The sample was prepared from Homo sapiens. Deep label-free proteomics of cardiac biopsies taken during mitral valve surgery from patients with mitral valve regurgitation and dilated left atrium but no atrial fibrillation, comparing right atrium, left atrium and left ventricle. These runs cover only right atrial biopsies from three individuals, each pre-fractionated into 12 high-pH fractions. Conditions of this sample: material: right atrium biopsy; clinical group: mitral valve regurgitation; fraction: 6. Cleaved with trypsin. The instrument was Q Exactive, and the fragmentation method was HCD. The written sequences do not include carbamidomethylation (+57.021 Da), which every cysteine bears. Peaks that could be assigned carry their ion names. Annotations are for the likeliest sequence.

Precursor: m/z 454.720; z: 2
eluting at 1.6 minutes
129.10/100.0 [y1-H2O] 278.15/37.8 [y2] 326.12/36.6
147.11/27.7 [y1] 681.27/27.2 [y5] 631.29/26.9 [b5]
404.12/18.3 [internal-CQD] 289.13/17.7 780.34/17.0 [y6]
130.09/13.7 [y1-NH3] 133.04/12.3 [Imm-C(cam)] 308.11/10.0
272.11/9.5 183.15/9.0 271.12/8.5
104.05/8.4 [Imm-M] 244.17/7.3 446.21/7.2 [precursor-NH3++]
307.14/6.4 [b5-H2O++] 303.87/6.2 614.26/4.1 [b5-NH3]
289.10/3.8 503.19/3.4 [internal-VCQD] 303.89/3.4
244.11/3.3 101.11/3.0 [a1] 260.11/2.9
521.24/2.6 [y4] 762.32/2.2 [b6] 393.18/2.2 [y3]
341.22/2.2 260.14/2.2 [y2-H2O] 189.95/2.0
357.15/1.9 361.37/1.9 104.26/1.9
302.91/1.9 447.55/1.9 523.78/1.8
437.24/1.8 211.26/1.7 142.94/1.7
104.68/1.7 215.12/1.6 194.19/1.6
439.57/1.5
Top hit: KVCQDMK - very high, 99%
Intensity explained: 69%
Cleavages seen: 6 of 6
Source protein: Inactive phospholipase C-like protein 2 (PLCL2, Q9UPR0)
Residues: 423-429
Measured neutral mass: 907.425 Da